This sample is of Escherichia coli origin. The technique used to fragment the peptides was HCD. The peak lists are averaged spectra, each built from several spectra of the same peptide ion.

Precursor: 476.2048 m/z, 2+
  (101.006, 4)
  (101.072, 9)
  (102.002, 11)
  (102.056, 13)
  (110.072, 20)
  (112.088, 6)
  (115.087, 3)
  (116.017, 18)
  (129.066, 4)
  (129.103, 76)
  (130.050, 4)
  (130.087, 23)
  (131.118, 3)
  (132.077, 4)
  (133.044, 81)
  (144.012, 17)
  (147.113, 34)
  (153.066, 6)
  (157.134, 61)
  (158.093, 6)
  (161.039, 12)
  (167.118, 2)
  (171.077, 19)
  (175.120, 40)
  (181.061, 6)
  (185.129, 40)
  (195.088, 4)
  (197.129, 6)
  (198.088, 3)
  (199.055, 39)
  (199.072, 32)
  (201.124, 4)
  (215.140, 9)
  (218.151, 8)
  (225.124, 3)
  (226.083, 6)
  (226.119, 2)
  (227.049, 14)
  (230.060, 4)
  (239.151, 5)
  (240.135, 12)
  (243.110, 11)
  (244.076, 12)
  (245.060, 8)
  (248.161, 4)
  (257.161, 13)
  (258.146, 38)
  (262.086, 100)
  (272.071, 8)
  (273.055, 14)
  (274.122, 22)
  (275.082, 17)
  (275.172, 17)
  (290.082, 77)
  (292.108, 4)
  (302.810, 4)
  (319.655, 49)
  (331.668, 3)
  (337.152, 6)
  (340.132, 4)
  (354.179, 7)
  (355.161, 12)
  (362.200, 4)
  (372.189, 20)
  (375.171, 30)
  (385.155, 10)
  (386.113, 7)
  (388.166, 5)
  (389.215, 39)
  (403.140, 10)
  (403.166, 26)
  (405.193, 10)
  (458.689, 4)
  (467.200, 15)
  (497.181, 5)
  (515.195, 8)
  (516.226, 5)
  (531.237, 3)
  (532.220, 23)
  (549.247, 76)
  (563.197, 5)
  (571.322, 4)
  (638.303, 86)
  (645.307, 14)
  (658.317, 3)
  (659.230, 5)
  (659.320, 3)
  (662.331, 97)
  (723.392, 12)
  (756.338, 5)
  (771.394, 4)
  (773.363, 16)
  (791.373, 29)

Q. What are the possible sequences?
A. C(cam)ELC(cam)NQK, 99%

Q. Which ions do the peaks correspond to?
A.
101.072: imm. Q
102.056: imm. E
129.103: y1-H2O
130.087: y1-NH3
133.044: a1
147.113: y1
243.110: NQ internal
257.161: y2-H2O
258.146: y2-NH3
262.086: a2
272.071: b2-H2O
274.122: LC(cam) internal
275.082: C(cam)N internal
275.172: y2
290.082: b2
331.668: y5²⁺
372.189: y3-NH3
375.171: a3
385.155: b3-H2O
388.166: LC(cam)N internal
389.215: y3
403.140: C(cam)NQ internal
403.166: b3
467.200: p-H2O²⁺
516.226: LC(cam)NQ internal
531.237: y4-H2O
532.220: y4-NH3
549.247: y4
563.197: b4
645.307: y5-NH3
659.230: b5-H2O
662.331: y5
773.363: y6-H2O
791.373: y6